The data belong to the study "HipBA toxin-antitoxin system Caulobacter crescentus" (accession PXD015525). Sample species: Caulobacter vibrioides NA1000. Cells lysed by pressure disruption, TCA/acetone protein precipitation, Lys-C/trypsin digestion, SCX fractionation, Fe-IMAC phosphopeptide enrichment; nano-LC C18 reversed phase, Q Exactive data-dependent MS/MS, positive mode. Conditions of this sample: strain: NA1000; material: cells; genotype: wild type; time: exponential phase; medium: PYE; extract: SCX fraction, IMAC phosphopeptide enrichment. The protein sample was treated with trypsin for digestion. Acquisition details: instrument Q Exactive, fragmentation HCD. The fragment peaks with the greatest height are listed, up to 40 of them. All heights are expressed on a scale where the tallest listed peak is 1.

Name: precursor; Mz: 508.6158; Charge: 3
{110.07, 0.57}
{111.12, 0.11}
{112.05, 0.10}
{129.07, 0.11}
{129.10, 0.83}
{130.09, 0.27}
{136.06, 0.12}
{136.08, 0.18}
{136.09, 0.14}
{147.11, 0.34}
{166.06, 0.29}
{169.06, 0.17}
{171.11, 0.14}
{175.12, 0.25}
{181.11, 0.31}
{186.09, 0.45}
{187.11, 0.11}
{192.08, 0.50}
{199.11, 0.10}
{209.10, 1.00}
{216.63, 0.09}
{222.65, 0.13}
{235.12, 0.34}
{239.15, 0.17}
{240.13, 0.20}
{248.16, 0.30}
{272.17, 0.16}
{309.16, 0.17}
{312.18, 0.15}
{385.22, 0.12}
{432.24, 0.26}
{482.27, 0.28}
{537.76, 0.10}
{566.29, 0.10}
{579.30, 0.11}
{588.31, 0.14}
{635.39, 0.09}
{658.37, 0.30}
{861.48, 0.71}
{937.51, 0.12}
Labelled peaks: 175.12 y1 +R; 635.39 y5; 861.48 y7 +PE; 658.37 y11++; 209.10 b2 +AH; 181.11 a2; 110.07 imm(H); 136.08 imm(Y)
Call: AHPTQKPEALLYR - very likely
Modified residues: none
Chemical formula: C69H110N20O19
Precursor mass error: -0.0 ppm
Explained intensity: 34%
Bond coverage: 4 of 12
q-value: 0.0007
Order taken from the database: A1-H2, P3-K6, P7-E8, A9-Y12